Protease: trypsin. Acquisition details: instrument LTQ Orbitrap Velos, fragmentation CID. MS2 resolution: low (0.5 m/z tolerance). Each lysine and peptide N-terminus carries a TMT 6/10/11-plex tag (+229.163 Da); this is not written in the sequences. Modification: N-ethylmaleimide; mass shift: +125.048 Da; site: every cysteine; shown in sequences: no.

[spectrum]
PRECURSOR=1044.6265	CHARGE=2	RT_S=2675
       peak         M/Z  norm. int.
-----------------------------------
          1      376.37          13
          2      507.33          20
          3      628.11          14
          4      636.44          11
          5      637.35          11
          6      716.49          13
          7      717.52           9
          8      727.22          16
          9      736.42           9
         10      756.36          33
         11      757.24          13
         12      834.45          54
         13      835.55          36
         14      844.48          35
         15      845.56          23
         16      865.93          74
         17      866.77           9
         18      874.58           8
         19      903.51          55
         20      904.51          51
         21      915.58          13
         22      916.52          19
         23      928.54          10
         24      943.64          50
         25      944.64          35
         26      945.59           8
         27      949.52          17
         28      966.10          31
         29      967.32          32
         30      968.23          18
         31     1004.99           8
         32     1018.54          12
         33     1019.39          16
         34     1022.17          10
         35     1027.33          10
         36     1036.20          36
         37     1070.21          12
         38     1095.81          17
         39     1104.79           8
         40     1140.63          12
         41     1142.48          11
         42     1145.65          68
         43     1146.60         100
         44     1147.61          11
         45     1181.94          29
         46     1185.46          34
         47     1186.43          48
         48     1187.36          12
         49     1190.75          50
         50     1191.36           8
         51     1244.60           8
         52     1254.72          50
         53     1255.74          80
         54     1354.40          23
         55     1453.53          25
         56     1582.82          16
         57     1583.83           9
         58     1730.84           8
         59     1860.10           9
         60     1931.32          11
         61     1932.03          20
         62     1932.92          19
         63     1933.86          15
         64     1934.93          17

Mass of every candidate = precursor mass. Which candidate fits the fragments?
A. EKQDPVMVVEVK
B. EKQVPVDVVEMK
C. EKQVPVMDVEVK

EKQVPVDVVEMK, labeled B. b and y ions with a match: 5 for A, 14 for B and 8 for C.

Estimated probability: 99%
Annotation: y11++ 865.93 | y8 1145.65 | y5 834.45 | b4 943.64 | b7 1254.72 | y5 13C 835.55 | b4 13C 944.64 | b3 844.48 | b3 13C 845.56 | y2 507.33 | y6 949.52 | b7++ 628.11 | b2 716.49 | a4 915.58 | y1 376.37 | y3 636.44 | y9 1244.60